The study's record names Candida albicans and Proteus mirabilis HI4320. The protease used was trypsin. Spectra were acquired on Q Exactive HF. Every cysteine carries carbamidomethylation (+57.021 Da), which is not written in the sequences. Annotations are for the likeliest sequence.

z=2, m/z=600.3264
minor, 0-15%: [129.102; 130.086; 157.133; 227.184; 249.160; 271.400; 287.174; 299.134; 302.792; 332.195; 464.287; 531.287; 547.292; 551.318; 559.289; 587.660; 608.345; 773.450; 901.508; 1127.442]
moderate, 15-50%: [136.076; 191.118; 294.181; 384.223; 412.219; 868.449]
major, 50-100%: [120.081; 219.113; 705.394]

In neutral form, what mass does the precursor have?
1198.638 Da, found by subtracting 1.00728 from the m/z and multiplying the difference by 2.

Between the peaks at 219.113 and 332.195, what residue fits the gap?
The spacing comes out at 113.082. That corresponds to leucine or isoleucine (L/I), residue mass 113.084.

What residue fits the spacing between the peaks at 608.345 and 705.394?
The spacing comes out at 97.049. That corresponds to proline (P), residue mass 97.053.

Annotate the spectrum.
120.081 (immonium F), 129.102 (y1-H2O), 130.086 (y1-NH3), 136.076 (immonium Y), 191.118 (a2), 219.113 (b2), 294.181 (y2), 299.134 (internal PGSG), 332.195 (b3), 412.219 (internal PGSGL), 464.287 (y4), 551.318 (y5), 559.289 (internal PGSGLF), 608.345 (y6), 705.394 (y7), 868.449 (y8)

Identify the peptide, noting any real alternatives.
FAIYPGSGLFK
P(correct): 99%
Not ruled out: n/a

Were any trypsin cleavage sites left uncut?
Zero missed sites.

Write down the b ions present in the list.
b2 and b3.